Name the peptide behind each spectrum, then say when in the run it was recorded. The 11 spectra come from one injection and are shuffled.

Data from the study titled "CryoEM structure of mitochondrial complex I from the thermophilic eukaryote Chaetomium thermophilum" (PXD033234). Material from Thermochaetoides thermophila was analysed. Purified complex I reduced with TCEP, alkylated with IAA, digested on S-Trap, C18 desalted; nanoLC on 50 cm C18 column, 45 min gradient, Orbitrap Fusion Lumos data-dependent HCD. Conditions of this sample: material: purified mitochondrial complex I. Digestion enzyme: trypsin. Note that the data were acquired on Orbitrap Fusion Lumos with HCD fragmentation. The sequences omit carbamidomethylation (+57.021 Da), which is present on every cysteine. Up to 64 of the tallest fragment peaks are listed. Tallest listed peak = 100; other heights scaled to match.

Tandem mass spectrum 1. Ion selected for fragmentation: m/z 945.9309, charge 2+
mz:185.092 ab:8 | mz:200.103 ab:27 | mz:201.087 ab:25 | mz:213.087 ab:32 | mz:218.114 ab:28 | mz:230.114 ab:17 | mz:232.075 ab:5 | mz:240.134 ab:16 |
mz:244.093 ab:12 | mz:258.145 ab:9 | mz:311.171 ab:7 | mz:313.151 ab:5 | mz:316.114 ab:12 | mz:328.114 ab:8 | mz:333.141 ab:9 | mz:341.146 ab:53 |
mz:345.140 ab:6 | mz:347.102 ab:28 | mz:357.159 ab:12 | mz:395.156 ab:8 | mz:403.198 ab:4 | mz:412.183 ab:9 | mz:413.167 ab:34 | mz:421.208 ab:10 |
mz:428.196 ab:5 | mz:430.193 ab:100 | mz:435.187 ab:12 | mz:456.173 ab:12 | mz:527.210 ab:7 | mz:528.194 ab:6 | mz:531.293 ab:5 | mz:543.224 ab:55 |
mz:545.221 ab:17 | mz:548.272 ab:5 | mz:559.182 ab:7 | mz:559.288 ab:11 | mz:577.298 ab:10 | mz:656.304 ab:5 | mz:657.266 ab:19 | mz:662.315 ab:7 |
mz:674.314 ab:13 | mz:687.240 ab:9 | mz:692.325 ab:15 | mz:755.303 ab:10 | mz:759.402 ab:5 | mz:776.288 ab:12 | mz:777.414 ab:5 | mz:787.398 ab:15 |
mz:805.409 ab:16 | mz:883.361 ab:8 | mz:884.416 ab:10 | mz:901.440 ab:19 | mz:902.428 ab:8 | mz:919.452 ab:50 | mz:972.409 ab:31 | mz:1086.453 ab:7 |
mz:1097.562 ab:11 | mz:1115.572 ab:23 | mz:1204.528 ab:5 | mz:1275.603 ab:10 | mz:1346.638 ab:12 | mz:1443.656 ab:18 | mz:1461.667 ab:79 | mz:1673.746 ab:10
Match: EKYGVDINPVCADPDQA
Estimated confidence: 0.99
Annotated peaks: y2+ at 218.114 | y3+ at 333.141 | y4+ at 430.193 | y5+ at 545.221 | y7+ at 776.288 | y9+ at 972.409 | y10+ at 1086.453 | b2+ at 258.145 | b3+ at 421.208 | b5+ at 577.298 | b6+ at 692.325 | b7+ at 805.409 | b8+ at 919.452 | b10+ at 1115.572 | b11+ at 1275.603 | b12+ at 1346.638 | b13+ at 1461.667 | b15+ at 1673.746 | y2-H2O+ at 200.103 | y2-NH3+ at 201.087 | y3-NH3+ at 316.114 | y4-H2O+ at 412.183 | y4-NH3+ at 413.167 | y5-H2O+ at 527.210 | y5-NH3+ at 528.194 | b2-H2O+ at 240.134 | b3-H2O+ at 403.198 | b5-H2O+ at 559.288 | b6-H2O+ at 674.314 | b7-H2O+ at 787.398 | b8-H2O+ at 901.440 | b8-NH3+ at 902.428 | b10-H2O+ at 1097.562 | b13-H2O+ at 1443.656 | a7+ at 777.414 | internal DP-CO at 185.092 | internal DP at 213.087 | internal CA at 232.075 | internal DQ at 244.093 | internal NPV at 311.171 | internal DPD at 328.114 | internal PDQ at 341.146 | internal CAD at 347.102 | internal PVC at 357.159 | internal PVCA at 428.196 | internal YGVD at 435.187 | internal DPDQ at 456.173 | internal PVCAD at 543.224
RT: 36.7 min

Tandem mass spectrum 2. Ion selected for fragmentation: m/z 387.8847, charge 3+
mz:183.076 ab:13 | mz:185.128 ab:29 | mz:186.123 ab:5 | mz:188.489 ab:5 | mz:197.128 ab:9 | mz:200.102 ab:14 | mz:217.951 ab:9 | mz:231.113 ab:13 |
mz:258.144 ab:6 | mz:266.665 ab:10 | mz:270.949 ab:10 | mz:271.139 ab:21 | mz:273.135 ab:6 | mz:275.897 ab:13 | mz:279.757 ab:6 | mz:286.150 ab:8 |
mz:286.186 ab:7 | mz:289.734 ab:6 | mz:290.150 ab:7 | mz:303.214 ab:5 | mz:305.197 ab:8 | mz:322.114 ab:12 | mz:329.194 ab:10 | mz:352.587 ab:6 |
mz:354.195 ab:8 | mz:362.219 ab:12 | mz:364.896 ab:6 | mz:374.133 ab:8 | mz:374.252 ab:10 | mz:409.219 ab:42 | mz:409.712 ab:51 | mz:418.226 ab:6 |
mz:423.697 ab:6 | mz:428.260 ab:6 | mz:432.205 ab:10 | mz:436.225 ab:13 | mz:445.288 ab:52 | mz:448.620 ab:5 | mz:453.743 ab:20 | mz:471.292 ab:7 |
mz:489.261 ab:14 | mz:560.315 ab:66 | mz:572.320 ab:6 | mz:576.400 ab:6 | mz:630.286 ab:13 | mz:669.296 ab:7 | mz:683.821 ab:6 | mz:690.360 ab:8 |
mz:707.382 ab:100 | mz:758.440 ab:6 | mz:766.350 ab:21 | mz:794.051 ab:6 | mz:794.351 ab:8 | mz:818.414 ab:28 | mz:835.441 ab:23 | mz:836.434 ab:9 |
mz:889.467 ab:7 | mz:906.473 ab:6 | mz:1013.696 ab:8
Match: AIAAQFDAAKR
Estimated confidence: 0.99
Annotated peaks: y2+ at 303.214 | y3+ at 374.252 | y4+ at 445.288 | y5+ at 560.315 | y6+ at 707.382 | y6++ at 354.195 | y7+ at 835.441 | y7++ at 418.226 | y8+ at 906.473 | y8++ at 453.743 | y9++ at 489.261 | b2+ at 185.128 | y2-NH3+ at 286.186 | y4-NH3+ at 428.260 | y6-NH3+ at 690.360 | y7-NH3+ at 818.414 | y7-H2O++ at 409.219 | y7-NH3++ at 409.712 | internal AQ at 200.102 | internal AAQ at 271.139
RT: 26.5 min

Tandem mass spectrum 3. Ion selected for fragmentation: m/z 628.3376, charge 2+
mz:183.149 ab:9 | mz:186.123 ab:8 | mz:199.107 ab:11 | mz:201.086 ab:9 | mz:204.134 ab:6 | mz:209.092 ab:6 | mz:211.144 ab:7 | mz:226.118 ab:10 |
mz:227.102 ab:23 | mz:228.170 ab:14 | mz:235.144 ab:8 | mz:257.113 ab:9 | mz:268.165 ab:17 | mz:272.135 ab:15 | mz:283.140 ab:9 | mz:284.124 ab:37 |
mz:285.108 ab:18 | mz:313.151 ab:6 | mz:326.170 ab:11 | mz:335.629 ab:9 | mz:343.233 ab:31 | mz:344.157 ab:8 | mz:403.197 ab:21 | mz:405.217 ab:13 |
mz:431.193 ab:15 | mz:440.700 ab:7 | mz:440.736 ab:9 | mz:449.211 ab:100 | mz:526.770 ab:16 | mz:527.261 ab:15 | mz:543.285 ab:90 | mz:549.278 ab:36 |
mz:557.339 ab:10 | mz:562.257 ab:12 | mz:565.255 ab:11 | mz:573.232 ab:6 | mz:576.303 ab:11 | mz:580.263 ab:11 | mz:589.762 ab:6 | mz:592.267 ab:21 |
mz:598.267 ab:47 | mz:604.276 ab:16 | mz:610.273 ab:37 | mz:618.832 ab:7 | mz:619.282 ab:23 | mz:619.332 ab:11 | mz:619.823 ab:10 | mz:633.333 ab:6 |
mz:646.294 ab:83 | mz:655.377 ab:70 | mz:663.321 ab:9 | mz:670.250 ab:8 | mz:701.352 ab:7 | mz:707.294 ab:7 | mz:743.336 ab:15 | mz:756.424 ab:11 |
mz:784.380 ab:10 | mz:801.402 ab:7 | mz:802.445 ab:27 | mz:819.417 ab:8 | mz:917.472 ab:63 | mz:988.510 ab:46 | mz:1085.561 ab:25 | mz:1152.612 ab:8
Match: AVPADFPSQPVK
Estimated confidence: 0.99
Annotated peaks: y3+ at 343.233 | y6+ at 655.377 | y7+ at 802.445 | y8+ at 917.472 | y9+ at 988.510 | y10+ at 1085.561 | y10++ at 543.285 | b3+ at 268.165 | y2-H2O+ at 228.170 | precursor-H2O++ at 619.332 | precursor-NH3++ at 619.823 | internal PAD at 284.124 | internal PSQ at 313.151 | internal PADF at 431.193
RT: 33.0 min

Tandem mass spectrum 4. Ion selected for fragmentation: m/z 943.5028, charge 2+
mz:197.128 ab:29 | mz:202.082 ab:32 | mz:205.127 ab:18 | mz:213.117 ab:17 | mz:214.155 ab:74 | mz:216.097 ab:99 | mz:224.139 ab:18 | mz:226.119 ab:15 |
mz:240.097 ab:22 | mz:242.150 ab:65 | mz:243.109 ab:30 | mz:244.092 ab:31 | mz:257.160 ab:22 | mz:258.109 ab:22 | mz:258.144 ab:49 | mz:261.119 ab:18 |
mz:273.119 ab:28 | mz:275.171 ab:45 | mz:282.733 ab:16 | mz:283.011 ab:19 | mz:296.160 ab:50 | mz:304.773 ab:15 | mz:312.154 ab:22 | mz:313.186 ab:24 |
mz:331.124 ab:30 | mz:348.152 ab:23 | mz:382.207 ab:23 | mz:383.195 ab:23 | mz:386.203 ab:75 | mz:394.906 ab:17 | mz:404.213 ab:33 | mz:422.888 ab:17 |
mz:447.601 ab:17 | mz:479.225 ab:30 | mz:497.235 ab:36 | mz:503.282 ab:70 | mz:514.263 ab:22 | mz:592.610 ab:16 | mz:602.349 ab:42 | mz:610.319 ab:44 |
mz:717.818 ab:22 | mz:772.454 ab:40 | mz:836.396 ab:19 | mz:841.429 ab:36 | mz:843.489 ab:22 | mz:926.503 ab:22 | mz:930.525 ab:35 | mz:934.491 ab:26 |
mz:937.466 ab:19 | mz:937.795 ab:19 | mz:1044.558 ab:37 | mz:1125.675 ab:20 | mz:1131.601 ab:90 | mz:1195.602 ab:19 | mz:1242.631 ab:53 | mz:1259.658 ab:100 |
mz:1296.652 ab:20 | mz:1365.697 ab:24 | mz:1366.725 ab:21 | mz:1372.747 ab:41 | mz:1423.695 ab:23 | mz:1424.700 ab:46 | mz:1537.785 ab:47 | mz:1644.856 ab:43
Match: QIASNIQSNSAGLVVEQK
Estimated confidence: 0.99
Annotated peaks: y2+ at 275.171 | y3+ at 404.213 | y4+ at 503.282 | y5+ at 602.349 | y7+ at 772.454 | y8+ at 843.489 | y9+ at 930.525 | y10+ at 1044.558 | y11+ at 1131.601 | y12+ at 1259.658 | y13+ at 1372.747 | y16+ at 1644.856 | b2+ at 242.150 | b3+ at 313.186 | b5+ at 514.263 | y2-H2O+ at 257.160 | y2-NH3+ at 258.144 | y3-H2O+ at 386.203 | y12-NH3+ at 1242.631 | b2-H2O+ at 224.139 | b3-NH3+ at 296.160 | b4-H2O+ at 382.207 | b4-NH3+ at 383.195 | b5-NH3+ at 497.235 | b6-NH3+ at 610.319 | b14-H2O+ at 1365.697 | a2+ at 214.155 | precursor-H2O++ at 934.491 | internal SN at 202.082 | internal QS at 216.097 | internal EQ-H2O at 240.097 | internal EQ at 258.109 | internal ASN at 273.119
RT: 33.7 min

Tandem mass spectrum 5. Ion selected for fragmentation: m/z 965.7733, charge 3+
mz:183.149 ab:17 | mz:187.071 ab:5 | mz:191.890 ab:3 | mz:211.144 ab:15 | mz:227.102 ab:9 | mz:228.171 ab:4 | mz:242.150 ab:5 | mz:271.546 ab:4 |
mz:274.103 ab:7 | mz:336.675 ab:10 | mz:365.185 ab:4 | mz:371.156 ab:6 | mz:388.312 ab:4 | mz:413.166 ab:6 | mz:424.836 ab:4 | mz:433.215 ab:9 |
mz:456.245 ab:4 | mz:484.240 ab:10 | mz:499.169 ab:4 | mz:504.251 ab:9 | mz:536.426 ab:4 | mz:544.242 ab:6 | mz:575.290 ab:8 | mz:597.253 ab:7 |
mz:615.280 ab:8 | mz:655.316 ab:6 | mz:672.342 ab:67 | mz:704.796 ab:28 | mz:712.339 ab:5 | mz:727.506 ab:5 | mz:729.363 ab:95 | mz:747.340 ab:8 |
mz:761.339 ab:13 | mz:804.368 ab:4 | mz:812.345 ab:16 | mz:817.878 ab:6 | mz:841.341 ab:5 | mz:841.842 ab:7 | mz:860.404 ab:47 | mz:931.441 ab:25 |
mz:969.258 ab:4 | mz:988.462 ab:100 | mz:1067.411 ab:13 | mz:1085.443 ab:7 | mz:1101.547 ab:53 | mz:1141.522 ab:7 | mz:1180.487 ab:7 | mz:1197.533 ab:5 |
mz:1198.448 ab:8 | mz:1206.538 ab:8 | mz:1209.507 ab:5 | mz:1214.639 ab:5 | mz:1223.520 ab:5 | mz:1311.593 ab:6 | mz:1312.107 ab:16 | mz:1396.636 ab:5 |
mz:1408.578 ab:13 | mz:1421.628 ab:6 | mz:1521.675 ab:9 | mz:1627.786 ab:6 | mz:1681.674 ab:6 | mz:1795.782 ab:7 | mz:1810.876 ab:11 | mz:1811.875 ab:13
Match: SGEPLMSDMHPSPEGEILGAMGPAASGNR
Estimated confidence: 0.99
Annotated peaks: y4+ at 433.215 | y5+ at 504.251 | y6+ at 575.290 | y7+ at 672.342 | y7++ at 336.675 | y8+ at 729.363 | y8++ at 365.185 | y9+ at 860.404 | y10+ at 931.441 | y11+ at 988.462 | y12+ at 1101.547 | y13+ at 1214.639 | y19+ at 1810.876 | y24++ at 1206.538 | b3+ at 274.103 | b4+ at 371.156 | b5+ at 484.240 | b6+ at 615.280 | b10+ at 1085.443 | b16+ at 1681.674 | b16++ at 841.341 | y7-NH3+ at 655.316 | y8-NH3+ at 712.339 | y24-H2O++ at 1197.533 | a5+ at 456.245 | internal PL-CO at 183.149 | internal GE at 187.071 | internal PL at 211.144 | internal EP at 227.102 | internal LGA at 242.150 | internal PEGE at 413.166 | internal PLMSD at 544.242 | internal PSPEGE at 597.253 | b16++ isotope at 841.842 | y19+ isotope at 1811.875
RT: 42.4 min

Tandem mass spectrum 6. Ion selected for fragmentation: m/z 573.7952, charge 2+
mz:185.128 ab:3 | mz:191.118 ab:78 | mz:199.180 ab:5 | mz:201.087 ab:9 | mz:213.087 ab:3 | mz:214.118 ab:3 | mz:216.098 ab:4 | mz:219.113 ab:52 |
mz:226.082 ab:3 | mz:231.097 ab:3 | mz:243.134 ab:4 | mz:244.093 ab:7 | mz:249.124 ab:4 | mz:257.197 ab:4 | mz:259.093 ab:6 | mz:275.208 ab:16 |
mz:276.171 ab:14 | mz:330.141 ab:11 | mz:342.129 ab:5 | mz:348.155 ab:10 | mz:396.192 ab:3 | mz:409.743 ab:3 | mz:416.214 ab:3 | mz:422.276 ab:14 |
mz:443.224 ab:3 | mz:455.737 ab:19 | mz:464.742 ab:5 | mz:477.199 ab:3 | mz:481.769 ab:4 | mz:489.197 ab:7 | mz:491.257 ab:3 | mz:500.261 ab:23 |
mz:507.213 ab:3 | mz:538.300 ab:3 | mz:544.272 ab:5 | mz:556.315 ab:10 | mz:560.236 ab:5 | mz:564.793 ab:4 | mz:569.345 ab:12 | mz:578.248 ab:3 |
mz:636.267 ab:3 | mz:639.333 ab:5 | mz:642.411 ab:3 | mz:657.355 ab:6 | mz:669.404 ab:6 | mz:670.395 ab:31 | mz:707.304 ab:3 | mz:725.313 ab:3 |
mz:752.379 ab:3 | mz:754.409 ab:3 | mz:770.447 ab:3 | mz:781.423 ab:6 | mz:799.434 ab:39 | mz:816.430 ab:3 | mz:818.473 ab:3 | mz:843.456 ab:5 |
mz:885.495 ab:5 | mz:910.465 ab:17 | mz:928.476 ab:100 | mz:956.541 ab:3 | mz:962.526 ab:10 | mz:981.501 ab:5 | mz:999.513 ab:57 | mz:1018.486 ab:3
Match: FAEETFFKK
Estimated confidence: 0.99
Annotated peaks: y2+ at 275.208 | y3+ at 422.276 | y4+ at 569.345 | y5+ at 670.395 | y6+ at 799.434 | y7+ at 928.476 | y7++ at 464.742 | y8+ at 999.513 | y8++ at 500.261 | b2+ at 219.113 | b3+ at 348.155 | b4+ at 477.199 | b5+ at 578.248 | b6+ at 725.313 | y2-H2O+ at 257.197 | y6-H2O+ at 781.423 | y7-H2O+ at 910.465 | y7-H2O++ at 455.737 | y8-H2O+ at 981.501 | y8-H2O++ at 491.257 | b5-H2O+ at 560.236 | b6-H2O+ at 707.304 | a2+ at 191.118 | precursor-H2O++ at 564.793 | internal AE at 201.087 | internal ET-H2O at 213.087 | internal ET at 231.097 | internal TF at 249.124 | internal EE at 259.093 | internal FK at 276.171 | internal TFF at 396.192
RT: 32.4 min

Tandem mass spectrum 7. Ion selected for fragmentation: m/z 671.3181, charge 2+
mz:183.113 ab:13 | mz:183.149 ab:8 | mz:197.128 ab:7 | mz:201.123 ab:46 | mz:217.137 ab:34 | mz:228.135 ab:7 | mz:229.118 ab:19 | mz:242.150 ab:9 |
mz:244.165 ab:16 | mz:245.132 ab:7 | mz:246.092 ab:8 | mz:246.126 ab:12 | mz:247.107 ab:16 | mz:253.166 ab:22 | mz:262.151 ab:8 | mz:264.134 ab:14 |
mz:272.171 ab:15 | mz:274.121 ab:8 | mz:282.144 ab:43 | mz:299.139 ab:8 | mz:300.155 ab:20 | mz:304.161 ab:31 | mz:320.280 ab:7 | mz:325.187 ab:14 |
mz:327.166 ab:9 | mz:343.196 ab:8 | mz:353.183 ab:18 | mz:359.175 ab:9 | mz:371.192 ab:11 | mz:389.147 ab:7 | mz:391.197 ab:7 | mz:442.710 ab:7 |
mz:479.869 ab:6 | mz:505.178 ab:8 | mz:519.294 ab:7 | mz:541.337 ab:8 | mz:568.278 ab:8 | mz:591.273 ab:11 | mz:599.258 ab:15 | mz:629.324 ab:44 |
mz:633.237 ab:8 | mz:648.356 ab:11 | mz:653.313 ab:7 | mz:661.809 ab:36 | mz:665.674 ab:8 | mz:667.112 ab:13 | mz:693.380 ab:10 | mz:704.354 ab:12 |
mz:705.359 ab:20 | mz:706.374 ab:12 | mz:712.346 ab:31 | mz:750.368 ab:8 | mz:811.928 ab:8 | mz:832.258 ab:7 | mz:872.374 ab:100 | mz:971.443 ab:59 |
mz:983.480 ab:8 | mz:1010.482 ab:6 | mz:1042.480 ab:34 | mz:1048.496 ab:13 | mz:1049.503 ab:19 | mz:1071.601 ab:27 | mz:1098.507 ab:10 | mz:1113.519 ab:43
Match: EVAAVCLCTYR
Estimated confidence: 0.99
Annotated peaks: y4+ at 599.258 | y5+ at 712.346 | y6+ at 872.374 | y7+ at 971.443 | y8+ at 1042.480 | y9+ at 1113.519 | b2+ at 229.118 | b3+ at 300.155 | b4+ at 371.192 | b3-H2O+ at 282.144 | b4-H2O+ at 353.183 | a2+ at 201.123 | a4+ at 343.196 | internal VAA at 242.150 | internal CL-CO at 246.126 | internal CL at 274.121
RT: 34.4 min

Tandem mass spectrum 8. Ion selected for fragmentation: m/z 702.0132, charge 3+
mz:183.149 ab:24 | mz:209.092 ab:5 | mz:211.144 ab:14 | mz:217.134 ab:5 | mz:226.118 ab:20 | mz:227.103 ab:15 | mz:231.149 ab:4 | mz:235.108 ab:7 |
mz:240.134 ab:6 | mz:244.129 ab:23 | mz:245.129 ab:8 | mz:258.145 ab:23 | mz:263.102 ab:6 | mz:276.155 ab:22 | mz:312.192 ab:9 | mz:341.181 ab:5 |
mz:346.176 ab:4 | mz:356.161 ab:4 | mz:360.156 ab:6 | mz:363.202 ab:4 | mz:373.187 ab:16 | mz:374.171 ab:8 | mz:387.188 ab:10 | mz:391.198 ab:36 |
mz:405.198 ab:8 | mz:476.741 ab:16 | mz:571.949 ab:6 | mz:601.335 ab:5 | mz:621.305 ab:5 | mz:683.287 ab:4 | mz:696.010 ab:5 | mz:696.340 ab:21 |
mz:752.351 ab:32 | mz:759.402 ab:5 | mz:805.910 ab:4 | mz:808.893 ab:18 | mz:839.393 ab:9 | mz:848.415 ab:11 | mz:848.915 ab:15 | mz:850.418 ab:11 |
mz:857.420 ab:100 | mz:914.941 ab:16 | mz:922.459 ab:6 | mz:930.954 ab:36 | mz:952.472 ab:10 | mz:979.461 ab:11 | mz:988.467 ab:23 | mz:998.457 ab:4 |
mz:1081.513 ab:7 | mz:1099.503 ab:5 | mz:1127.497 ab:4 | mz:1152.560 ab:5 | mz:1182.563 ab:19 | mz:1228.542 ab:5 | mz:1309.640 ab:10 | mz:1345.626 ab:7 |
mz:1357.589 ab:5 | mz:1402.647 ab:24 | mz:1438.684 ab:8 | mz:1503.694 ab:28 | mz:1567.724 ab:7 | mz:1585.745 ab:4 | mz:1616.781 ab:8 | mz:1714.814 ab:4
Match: KDFPLTGYTEIRYDEEK
Estimated confidence: 0.99
Annotated peaks: y2+ at 276.155 | y3+ at 405.198 | y5+ at 683.287 | y6+ at 839.393 | y7+ at 952.472 | y7++ at 476.741 | y8+ at 1081.513 | y9+ at 1182.563 | y10+ at 1345.626 | y11+ at 1402.647 | y12+ at 1503.694 | y12++ at 752.351 | y13+ at 1616.781 | y13++ at 808.893 | y14++ at 857.420 | y14+++ at 571.949 | y15++ at 930.954 | y16++ at 988.467 | b2+ at 244.129 | b3+ at 391.198 | b5+ at 601.335 | b7+ at 759.402 | b8+ at 922.459 | b10+ at 1152.560 | b14++ at 850.418 | b15++ at 914.941 | b16++ at 979.461 | y2-H2O+ at 258.145 | y3-H2O+ at 387.188 | y14-H2O++ at 848.415 | y14-NH3++ at 848.915 | b2-H2O+ at 226.118 | b2-NH3+ at 227.103 | b3-H2O+ at 373.187 | b3-NH3+ at 374.171 | a3+ at 363.202 | precursor-H2O+++ at 696.010 | precursor-NH3+++ at 696.340 | internal PL-CO at 183.149 | internal PL at 211.144 | internal FP-CO at 217.134 | internal DF-CO at 235.108 | internal FP at 245.129 | internal DF at 263.102 | internal PLT at 312.192 | internal DFP at 360.156
RT: 35.3 min

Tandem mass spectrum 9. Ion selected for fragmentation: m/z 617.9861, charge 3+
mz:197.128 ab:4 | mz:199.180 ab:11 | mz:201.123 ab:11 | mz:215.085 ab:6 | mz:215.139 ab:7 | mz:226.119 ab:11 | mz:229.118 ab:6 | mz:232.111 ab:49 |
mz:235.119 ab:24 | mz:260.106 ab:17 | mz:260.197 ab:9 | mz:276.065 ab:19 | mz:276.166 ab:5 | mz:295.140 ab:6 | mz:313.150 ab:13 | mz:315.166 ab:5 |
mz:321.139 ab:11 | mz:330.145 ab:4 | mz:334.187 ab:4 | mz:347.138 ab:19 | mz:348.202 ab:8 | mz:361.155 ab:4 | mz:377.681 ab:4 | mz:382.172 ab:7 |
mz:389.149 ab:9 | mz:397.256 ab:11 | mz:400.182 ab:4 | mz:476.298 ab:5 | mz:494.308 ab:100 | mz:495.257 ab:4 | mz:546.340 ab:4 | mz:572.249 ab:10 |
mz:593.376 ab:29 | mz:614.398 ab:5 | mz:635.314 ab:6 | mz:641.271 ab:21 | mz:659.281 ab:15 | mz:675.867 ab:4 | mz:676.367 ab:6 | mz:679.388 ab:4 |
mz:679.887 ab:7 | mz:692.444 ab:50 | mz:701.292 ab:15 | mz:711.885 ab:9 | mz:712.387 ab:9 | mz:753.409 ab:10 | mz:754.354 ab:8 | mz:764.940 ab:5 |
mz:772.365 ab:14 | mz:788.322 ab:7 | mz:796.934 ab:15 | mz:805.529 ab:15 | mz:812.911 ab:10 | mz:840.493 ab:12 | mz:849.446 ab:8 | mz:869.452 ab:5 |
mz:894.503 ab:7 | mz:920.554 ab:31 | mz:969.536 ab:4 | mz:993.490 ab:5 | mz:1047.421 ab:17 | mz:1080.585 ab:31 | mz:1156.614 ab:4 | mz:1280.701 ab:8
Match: CVSPQSLCDIVVPHLK
Estimated confidence: 0.99
Annotated peaks: y2+ at 260.197 | y3+ at 397.256 | y4+ at 494.308 | y5+ at 593.376 | y6+ at 692.444 | y7+ at 805.529 | y8+ at 920.554 | y9+ at 1080.585 | y11+ at 1280.701 | y13++ at 753.409 | y14++ at 796.934 | b2+ at 260.106 | b3+ at 347.138 | b5+ at 572.249 | b6+ at 659.281 | b7+ at 772.365 | b9+ at 1047.421 | y4-H2O+ at 476.298 | b6-H2O+ at 641.271 | b7-H2O+ at 754.354 | a2+ at 232.111 | internal VP at 197.128 | internal SL at 201.123 | internal PQ at 226.119 | internal DI at 229.118 | internal PH at 235.119 | internal CD at 276.065 | internal SPQ-H2O at 295.140 | internal SPQ at 313.150 | internal VPH at 334.187 | internal PHL at 348.202 | internal SLC at 361.155 | internal LCD at 389.149 | internal SPQS at 400.182 | internal PQSLCD at 701.292
RT: 42.2 min

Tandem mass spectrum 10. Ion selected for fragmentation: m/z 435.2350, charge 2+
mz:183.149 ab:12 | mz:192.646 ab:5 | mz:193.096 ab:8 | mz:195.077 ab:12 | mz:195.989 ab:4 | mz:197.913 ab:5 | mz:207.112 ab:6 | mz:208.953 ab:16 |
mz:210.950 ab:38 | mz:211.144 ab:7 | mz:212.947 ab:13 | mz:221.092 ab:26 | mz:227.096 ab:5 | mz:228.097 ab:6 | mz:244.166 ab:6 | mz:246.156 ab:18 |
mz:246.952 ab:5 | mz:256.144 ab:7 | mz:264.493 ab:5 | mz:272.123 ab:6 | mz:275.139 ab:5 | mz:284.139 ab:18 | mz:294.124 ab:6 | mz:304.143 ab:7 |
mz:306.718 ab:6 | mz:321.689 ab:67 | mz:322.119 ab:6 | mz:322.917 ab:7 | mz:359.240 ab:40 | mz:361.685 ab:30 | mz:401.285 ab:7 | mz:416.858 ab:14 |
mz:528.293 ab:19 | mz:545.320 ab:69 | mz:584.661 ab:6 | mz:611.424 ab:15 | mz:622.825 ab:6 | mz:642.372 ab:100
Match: (ac)-ANPWLAR
Estimated confidence: 0.99
Annotated peaks: y2+ at 246.156 | y3+ at 359.240 | y4+ at 545.320 | y5+ at 642.372 | y5++ at 321.689 | b2+ at 228.097 | y4-NH3+ at 528.293 | internal PW-CO at 256.144 | internal PW at 284.139
RT: 41.3 min

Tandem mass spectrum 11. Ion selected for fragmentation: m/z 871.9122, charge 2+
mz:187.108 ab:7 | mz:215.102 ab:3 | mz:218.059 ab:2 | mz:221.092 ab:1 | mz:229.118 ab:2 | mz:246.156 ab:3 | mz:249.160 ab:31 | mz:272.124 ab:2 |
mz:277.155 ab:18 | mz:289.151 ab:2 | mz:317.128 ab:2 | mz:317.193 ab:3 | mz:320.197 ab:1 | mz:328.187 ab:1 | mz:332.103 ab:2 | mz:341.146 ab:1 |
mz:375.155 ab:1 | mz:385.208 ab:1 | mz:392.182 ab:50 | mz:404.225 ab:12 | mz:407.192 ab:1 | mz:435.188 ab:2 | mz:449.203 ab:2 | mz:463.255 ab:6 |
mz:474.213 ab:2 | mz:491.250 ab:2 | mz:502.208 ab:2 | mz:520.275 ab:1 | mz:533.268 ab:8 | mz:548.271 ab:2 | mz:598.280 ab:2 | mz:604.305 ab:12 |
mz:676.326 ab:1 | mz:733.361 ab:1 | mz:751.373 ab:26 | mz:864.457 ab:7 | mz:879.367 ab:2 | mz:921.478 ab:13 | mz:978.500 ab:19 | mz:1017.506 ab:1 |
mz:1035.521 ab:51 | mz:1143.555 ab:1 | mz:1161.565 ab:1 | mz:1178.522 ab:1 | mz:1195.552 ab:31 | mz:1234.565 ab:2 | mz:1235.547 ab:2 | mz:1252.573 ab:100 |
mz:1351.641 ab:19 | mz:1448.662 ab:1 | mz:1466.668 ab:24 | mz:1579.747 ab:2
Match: YLDVGCGGGIFAESAAR
Estimated confidence: 0.99
Annotated peaks: y2+ at 246.156 | y3+ at 317.193 | y4+ at 404.225 | y5+ at 533.268 | y6+ at 604.305 | y7+ at 751.373 | y8+ at 864.457 | y9+ at 921.478 | y10+ at 978.500 | y11+ at 1035.521 | y12+ at 1195.552 | y12++ at 598.280 | y13+ at 1252.573 | y14+ at 1351.641 | y14++ at 676.326 | y15+ at 1466.668 | y16+ at 1579.747 | b2+ at 277.155 | b3+ at 392.182 | b4+ at 491.250 | b5+ at 548.271 | b9+ at 879.367 | y7-H2O+ at 733.361 | y11-H2O+ at 1017.506 | y12-NH3+ at 1178.522 | y13-H2O+ at 1234.565 | y13-NH3+ at 1235.547 | y15-H2O+ at 1448.662 | a2+ at 249.160 | a4+ at 463.255 | a5+ at 520.275 | internal DV-CO at 187.108 | internal DV at 215.102 | internal GC at 218.059 | internal LD at 229.118 | internal DVG at 272.124 | internal VGC at 317.128 | internal LDV at 328.187 | internal GCGG at 332.103 | internal LDVG at 385.208 | internal FAES at 435.188
RT: 41.2 min